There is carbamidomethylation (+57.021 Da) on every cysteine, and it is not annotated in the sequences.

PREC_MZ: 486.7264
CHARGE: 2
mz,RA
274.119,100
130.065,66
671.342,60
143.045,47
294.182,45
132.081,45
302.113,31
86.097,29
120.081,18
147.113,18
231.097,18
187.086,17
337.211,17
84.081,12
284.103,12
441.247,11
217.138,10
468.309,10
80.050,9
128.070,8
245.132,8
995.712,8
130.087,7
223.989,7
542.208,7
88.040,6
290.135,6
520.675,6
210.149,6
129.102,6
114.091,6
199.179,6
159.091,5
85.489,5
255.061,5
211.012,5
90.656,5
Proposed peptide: DWTEFFK [0.99]
Chemical formula: C48H61N9O13; Calculated monoisotopic mass: 971.4389 Da; Cleavages seen: 4 of 6; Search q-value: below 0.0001; Protein match: Putative glyoxalase/bleomycin resistance protein/dioxygenase (NVIE_003830, A0A060HGV2); Taxon: Nitrososphaera viennensis; Measured neutral mass: 971.438 Da; Order not shown by the fragments: D1-W2, T3-E4
Peak annotations: 147.113 = y1 | 294.182 = y2 | 441.247 = y3 | 671.342 = y5 | 302.113 = b2 | 129.102 = y1-H2O | 130.087 = y1-NH3 | 284.103 = b2-H2O | 88.040 = a1 | 274.119 = a2 | 231.097 = int(TE) | 84.081 = imm K-NH3 | 120.081 = imm F | 159.091 = imm W

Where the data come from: Sample organism: Nitrososphaera viennensis EN76. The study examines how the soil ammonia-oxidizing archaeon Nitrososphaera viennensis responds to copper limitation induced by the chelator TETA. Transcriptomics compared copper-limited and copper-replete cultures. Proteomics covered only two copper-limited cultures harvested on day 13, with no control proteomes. Recorded for this sample: strain: EN76; material: cells; treatment: copper limitation (TETA chelator); time: 13 days; extract: TRIzol protein extract. The protease here was trypsin. The spectra were recorded on Q Exactive Plus. The software merged each recognised isotope cluster into one peak at charge 1.